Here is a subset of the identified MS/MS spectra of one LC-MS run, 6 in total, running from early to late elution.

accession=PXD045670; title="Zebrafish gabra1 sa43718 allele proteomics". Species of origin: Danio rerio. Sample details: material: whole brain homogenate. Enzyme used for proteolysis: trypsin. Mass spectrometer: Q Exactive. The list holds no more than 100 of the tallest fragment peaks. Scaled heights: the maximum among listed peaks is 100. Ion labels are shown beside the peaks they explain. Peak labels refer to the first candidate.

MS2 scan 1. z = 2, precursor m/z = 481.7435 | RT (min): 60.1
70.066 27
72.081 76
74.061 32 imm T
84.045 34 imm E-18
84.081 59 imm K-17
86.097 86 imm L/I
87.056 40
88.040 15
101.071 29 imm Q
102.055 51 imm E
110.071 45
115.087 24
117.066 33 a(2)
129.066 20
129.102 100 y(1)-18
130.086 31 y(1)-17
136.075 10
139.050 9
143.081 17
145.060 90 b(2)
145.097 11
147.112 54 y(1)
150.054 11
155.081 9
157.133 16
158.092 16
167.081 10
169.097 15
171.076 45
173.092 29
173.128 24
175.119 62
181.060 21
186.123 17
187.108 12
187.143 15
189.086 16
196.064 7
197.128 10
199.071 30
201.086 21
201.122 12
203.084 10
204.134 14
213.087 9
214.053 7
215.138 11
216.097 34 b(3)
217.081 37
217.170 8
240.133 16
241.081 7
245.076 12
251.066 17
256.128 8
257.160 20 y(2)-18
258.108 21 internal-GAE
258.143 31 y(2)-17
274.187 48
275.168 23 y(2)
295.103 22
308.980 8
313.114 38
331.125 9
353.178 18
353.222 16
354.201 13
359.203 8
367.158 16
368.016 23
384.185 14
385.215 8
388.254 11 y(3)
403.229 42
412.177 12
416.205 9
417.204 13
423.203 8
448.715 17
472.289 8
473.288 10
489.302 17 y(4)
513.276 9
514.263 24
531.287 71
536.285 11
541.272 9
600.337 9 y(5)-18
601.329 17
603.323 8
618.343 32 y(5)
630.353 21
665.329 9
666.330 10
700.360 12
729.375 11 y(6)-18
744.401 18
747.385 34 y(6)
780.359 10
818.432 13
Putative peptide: SGAEETIQK
Posterior probability: 99%
Modified residues: none | Molecular formula: C39H67N11O17 | Intensity explained: 37% | Bond coverage: 7 of 8 | From protein: Coiled-coil-helix-coiled-coil-helix domain containing 3a isoform X1 (chchd3a, A0AC58J6A6) | Taxon: Danio rerio | Neutral mass: 961.472 Da

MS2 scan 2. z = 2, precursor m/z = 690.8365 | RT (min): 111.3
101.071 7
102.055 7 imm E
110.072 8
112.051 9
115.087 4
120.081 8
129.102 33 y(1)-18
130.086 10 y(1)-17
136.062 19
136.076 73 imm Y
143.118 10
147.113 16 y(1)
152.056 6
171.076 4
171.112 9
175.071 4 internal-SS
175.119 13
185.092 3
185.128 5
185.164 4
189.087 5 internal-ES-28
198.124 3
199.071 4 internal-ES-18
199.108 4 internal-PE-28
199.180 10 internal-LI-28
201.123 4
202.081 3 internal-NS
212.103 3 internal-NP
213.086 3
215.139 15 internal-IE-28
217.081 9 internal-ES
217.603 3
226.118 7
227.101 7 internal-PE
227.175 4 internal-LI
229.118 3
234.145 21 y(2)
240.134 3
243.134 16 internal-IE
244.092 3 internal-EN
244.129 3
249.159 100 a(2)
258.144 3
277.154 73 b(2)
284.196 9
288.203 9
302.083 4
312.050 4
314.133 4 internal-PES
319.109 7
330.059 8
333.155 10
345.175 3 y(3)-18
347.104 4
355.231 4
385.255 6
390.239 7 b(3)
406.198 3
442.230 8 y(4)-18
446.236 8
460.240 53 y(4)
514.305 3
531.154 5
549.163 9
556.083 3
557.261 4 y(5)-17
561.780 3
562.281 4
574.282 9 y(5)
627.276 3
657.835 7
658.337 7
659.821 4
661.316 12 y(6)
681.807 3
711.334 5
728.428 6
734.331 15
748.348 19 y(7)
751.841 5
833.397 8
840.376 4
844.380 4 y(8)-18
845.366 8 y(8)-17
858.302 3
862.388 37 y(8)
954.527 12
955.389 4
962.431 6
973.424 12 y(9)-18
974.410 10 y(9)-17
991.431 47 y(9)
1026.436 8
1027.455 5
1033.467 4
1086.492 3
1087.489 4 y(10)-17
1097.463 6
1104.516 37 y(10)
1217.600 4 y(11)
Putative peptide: YLIENSSNPESK
Posterior probability: 99%
Modified residues: none | Molecular formula: C59H93N15O23 | Intensity explained: 66% | Bond coverage: 10 of 11 | From protein: 14-3-3 protein theta (ywhaqb, Q803M8) | Taxon: Danio rerio | Neutral mass: 1379.658 Da

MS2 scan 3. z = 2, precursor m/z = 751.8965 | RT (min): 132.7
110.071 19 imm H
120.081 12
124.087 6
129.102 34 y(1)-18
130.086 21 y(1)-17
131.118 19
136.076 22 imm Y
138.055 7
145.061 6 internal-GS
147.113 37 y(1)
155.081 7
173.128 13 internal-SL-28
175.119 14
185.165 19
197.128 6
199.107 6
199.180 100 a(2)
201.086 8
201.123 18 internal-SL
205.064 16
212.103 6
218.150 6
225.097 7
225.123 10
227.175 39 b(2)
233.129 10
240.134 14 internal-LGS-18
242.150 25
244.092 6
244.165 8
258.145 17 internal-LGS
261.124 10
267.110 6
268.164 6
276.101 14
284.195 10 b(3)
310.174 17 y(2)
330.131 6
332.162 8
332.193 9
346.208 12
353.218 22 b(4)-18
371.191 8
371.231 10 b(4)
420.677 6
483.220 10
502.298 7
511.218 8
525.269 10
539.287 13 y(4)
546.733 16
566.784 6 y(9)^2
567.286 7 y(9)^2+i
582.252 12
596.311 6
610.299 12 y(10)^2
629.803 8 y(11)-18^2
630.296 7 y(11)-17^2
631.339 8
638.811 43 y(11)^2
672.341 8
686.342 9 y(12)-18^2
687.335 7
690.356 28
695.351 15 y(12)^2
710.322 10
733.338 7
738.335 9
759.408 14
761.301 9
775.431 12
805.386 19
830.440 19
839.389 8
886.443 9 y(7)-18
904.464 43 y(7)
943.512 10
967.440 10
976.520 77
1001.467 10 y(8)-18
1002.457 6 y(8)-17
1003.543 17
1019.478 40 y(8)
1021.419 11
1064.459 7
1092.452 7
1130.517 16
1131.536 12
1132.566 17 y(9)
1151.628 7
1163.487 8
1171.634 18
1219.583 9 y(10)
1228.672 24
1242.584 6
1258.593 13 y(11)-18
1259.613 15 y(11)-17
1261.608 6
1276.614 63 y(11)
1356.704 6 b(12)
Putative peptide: LLGSLDIDHTQYK
Posterior probability: 99%
Modified residues: none | Molecular formula: C67H107N17O22 | Intensity explained: 50% | Bond coverage: 9 of 12 | Neutral mass: 1501.778 Da
Looks chimeric with: ADRDESSPYAAM[Oxidation]LAAQDVAQK (3+), giving y(3) 346.208, b(7) 761.301, y(8) 830.440, b(9) 1021.419, b(10) 1092.452, b(11) 1163.487

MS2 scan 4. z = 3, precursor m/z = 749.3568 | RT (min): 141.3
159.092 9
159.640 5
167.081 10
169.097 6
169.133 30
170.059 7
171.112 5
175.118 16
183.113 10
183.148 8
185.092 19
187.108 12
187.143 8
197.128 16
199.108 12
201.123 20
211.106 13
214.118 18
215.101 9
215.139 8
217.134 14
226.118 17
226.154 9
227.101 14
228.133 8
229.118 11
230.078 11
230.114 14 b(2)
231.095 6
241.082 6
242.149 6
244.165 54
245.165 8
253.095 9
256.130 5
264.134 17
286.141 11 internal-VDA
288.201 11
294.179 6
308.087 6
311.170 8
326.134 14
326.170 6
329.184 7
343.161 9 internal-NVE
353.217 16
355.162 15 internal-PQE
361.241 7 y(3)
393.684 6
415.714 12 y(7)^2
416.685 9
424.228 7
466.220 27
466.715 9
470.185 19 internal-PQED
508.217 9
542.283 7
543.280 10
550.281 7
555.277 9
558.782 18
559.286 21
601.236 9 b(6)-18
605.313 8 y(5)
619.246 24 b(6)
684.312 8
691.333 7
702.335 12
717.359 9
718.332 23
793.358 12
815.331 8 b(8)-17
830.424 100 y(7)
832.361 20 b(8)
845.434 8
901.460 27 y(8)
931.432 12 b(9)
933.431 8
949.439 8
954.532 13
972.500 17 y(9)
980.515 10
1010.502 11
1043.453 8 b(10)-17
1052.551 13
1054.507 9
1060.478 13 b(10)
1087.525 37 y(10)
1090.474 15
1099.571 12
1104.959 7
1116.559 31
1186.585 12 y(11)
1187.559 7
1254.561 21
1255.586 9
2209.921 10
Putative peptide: TQM[Oxidation]GGQVNVEVDAAPQEDLTK
Posterior probability: 99%
Modified residues: oxidation on M3 | Molecular formula: C92H152N26O37S | Intensity explained: 29% | Bond coverage: 11 of 20 | From protein: Keratin 17 (krt17, Q1LXJ1) | Taxon: Danio rerio | Neutral mass: 2245.049 Da

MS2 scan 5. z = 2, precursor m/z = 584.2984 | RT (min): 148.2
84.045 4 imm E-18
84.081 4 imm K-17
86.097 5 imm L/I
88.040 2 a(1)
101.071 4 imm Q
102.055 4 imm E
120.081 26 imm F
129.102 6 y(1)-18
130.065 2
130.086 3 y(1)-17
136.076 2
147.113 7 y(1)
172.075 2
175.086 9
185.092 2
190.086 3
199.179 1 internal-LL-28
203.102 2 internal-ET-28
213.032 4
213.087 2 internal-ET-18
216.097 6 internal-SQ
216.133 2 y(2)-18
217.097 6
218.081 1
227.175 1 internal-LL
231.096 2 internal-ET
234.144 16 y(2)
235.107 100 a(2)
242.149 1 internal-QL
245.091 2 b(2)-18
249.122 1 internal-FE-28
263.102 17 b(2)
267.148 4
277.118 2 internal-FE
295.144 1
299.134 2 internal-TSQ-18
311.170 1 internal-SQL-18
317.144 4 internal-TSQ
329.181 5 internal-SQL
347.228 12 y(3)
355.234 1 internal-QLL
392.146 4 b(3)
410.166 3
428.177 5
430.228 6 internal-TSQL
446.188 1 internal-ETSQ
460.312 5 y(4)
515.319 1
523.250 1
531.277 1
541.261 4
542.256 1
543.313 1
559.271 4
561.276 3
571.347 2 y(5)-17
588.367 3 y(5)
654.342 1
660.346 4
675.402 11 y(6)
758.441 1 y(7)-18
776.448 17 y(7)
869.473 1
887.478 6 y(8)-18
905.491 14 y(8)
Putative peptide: DFETSQLLSK
Posterior probability: 99%
Modified residues: none | Molecular formula: C51H82N12O19 | Intensity explained: 83% | Bond coverage: 8 of 9 | Neutral mass: 1166.582 Da

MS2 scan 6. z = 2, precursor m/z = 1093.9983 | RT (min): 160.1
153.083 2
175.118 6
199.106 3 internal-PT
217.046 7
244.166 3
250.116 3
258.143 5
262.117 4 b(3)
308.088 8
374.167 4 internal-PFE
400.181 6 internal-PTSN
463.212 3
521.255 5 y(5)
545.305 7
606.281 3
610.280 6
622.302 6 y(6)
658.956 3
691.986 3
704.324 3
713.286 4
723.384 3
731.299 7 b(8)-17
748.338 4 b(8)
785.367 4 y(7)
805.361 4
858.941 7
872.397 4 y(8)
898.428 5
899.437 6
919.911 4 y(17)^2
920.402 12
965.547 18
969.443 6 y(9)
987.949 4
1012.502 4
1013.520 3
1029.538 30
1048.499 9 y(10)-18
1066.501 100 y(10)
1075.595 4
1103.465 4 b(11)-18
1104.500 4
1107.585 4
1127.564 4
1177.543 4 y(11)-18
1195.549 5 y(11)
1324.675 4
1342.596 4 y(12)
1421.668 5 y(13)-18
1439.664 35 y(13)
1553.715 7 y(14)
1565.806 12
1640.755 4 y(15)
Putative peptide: GGFSPTSNPFEPPSYTSATDK
Posterior probability: 99%
Modified residues: none | Molecular formula: C97H139N23O35 | Intensity explained: 55% | Bond coverage: 13 of 20 | From protein: Reticulon (rtn1a, Q4G5V7) | Taxon: Danio rerio | Neutral mass: 2185.982 Da